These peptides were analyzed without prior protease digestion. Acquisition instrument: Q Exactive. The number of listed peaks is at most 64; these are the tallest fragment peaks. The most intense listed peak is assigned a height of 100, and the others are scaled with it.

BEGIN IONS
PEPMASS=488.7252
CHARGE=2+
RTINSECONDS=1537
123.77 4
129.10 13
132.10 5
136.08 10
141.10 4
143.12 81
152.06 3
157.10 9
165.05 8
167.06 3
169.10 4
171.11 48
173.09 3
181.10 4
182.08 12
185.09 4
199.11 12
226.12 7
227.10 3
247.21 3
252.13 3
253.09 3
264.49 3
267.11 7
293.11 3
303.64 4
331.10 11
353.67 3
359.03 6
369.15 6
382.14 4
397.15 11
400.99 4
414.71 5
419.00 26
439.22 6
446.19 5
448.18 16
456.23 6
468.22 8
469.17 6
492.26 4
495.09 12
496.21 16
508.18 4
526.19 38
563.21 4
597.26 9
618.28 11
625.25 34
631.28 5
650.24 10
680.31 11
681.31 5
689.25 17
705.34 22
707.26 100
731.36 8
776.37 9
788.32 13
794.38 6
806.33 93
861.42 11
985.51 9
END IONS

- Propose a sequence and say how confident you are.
  AVVGSDHEY
Conf.: 0.99

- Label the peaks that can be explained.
  707.26 → y6
806.33 → y7
143.12 → a2
171.11 → b2
689.25 → y6-H2O
448.18 → y3
788.32 → y7-H2O
129.10 → internal VG-CO
182.08 → y1
397.15 → internal GSDH
136.08 → Y immonium
650.24 → y5
157.10 → internal VG
267.11 → internal HE
469.17 → internal SDHE
382.14 → internal DHE
563.21 → y4
253.09 → internal DH
293.11 → y2-H2O

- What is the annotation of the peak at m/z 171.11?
  What appears at m/z 171.11 is b2, namely the first 2 residues (AV), charge 1+.

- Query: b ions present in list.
  b2.

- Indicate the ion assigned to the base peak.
  The peak at m/z 707.26 belongs to y6, i.e. the last 6 residues (GSDHEY), charge 1+.

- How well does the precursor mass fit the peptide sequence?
  The calculated value is m/z 488.7222, and the resulting error is +6.2 ppm.